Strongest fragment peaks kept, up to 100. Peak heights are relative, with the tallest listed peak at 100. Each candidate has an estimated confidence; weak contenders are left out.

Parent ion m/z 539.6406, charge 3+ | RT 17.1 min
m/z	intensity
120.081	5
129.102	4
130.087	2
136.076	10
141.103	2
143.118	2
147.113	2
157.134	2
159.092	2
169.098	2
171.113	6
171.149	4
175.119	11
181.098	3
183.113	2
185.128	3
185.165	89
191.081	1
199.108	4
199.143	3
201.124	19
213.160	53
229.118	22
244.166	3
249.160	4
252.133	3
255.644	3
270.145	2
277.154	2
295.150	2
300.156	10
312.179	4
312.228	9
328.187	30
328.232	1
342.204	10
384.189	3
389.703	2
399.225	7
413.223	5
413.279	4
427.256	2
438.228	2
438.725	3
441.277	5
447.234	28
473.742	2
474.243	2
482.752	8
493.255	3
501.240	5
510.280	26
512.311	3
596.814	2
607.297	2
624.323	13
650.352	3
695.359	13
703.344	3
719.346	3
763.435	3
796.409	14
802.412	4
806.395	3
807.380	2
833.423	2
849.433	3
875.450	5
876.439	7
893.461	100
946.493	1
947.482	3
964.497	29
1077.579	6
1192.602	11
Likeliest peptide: LVVIDIAPTANPTHR - secure
Modified residues: none
Elemental formula: C72H121N21O21
Share of listed intensity explained: 87%
Measured neutral mass: 1615.900 Da
Residues whose order the peaks leave open: L1-V2
Interpreted peaks: [(141.103, "int AP-CO"), (157.134, "int IA-CO"), (169.098, "int AP"), (171.113, "int PT-CO"), (171.149, "int VV-CO"), (175.119, "y1"), (181.098, "int PT-H2O"), (185.128, "int IA"), (185.165, "a2"), (199.108, "int PT"), (199.143, "int VV"), (201.124, "int ID-CO"), (213.160, "b2"), (229.118, "int ID"), (252.133, "int APT-H2O"), (255.644, "y4^2"), (270.145, "int APT"), (295.150, "y2-NH3"), (300.156, "int DIA"), (312.179, "y2"), (312.228, "b3"), (328.187, "int VID"), (342.204, "int IDI"), (384.189, "int PTAN"), (389.703, "y7-H2O^2"), (413.223, "y3"), (427.256, "int VVID"), (438.228, "y8-H2O^2"), (438.725, "y8-NH3^2"), (447.234, "y8^2"), (473.742, "y9-H2O^2"), (474.243, "y9-NH3^2"), (482.752, "y9^2"), (493.255, "y4-NH3"), (510.280, "y4"), (596.814, "y11^2"), (607.297, "y5-NH3"), (624.323, "y5"), (695.359, "y6"), (796.409, "y7"), (875.450, "y8-H2O"), (876.439, "y8-NH3"), (893.461, "y8"), (946.493, "y9-H2O"), (964.497, "y9"), (1077.579, "y10"), (1192.602, "y11")]

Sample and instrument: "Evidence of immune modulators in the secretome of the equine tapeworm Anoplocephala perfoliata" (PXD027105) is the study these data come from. The proteins had been digested by trypsin. The data come from Q Exactive HF.